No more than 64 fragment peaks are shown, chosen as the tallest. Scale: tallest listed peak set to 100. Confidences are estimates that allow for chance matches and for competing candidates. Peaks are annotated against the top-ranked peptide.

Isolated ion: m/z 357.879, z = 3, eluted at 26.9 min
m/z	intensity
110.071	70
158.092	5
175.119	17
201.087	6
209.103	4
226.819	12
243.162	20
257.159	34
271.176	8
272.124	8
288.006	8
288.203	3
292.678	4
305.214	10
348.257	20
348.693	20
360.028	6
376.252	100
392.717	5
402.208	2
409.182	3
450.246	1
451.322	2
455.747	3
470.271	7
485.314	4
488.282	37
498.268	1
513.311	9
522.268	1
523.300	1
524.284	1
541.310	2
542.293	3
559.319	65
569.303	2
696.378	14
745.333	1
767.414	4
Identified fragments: 110.071 imm(H), 158.092 y1-NH3, 175.119 y1, 201.087 internal AE, 209.103 internal HA, 257.159 b2^2, 271.176 y2-NH3, 272.124 internal AEA, 288.203 y2, 292.678 b3^2, 305.214 tag ion, 348.257 a1, 348.693 y6^2, 376.252 b1, 392.717 b5^2, 409.182 internal HAEA, 470.271 y4-H2O, 485.314 a2, 488.282 y4, 513.311 b2, 541.310 y5-H2O, 542.293 y5-NH3, 559.319 y5, 696.378 y6
Sequence: (tmtpro)-AHAEALR
Assignment confidence: strong, 95%
Mods: a TMTpro tag on the N-terminus; Calculated monoisotopic mass: 1070.6157 Da; Matched intensity: 87%; Protein match: Putative octaprenyl-diphosphate synthase (Bd1723, Q6MMB3); Location: 286-292; Precursor neutral mass: 1070.615 Da; Order not shown by the fragments: E4-A5

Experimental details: The sample was obtained from Bdellovibrio bacteriovorus HD100. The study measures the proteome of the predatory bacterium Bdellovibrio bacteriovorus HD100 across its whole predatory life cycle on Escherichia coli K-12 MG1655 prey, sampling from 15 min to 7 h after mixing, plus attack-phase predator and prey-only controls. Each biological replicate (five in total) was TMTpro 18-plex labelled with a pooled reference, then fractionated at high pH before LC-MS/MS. Recorded for this sample: strain: HD100 and K-12 MG1655; material: cell pellet; genotype: wild type; medium: Ca/HEPES buffer. Protein cleavage by trypsin. Note that the instrument was Orbitrap Fusion Lumos.